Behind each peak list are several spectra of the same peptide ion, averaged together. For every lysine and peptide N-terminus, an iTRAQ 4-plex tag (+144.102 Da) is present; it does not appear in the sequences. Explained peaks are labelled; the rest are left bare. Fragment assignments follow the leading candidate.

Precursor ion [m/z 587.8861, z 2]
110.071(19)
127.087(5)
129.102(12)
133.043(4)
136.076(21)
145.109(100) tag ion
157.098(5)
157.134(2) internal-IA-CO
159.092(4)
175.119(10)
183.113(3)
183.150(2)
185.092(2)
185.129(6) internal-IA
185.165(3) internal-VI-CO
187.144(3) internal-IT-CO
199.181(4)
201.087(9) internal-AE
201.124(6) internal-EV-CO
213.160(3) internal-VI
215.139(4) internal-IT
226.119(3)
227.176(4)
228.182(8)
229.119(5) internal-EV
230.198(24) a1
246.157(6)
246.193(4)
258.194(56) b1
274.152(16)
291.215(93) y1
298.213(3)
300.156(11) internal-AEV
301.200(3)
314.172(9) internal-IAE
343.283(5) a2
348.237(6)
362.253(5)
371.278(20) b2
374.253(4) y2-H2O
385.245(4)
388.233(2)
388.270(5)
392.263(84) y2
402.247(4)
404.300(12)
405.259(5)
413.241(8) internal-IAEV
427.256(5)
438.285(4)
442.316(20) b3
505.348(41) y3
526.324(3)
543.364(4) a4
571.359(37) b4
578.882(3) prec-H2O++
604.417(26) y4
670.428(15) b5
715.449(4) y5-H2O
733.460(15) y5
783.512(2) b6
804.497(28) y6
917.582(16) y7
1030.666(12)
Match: LIAEVITK
Posterior probability: 0.99
Other contenders: n/a
Mods: only the fixed ones
Formula: C49[13C]6H99N11[15N]2O14
Calculated mass: 1173.7576 Da
Bond coverage: 7 of 7
Protein: Aminopeptidase N (M1AAP, O96935)
Taxon: Plasmodium falciparum

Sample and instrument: organism=Plasmodium falciparum. Fragmented by HCD.